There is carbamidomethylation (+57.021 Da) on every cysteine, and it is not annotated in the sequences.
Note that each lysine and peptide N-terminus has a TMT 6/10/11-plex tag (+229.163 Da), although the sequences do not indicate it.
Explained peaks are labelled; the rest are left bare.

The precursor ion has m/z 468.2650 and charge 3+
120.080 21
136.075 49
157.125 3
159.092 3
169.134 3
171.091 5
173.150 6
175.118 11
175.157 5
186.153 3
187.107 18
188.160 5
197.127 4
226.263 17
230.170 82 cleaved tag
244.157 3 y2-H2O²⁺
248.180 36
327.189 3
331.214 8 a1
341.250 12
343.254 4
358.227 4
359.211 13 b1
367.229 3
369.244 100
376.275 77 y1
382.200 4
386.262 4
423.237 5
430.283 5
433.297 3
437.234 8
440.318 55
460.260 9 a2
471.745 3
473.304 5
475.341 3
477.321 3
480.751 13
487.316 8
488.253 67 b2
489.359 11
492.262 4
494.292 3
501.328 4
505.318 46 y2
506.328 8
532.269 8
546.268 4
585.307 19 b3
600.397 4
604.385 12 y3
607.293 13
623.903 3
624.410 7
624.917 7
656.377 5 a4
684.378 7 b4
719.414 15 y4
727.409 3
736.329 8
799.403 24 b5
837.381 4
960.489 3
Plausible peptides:
#1 EEPVDVEK - almost certain
Modified residues: only the fixed ones
Molecular formula: C56[13C]8H105N11[15N]2O21
Monoisotopic mass: 1401.7757 Da
Precursor error: -1.8 ppm
Explained intensity: 42%
Bonds covered: 7 of 7
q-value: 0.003
Residues the ladder does not order: none

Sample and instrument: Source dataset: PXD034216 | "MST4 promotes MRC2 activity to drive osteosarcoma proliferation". organism=Homo sapiens. The peptides come from proteins digested with trypsin. Instrument and fragmentation method: Orbitrap Fusion, HCD.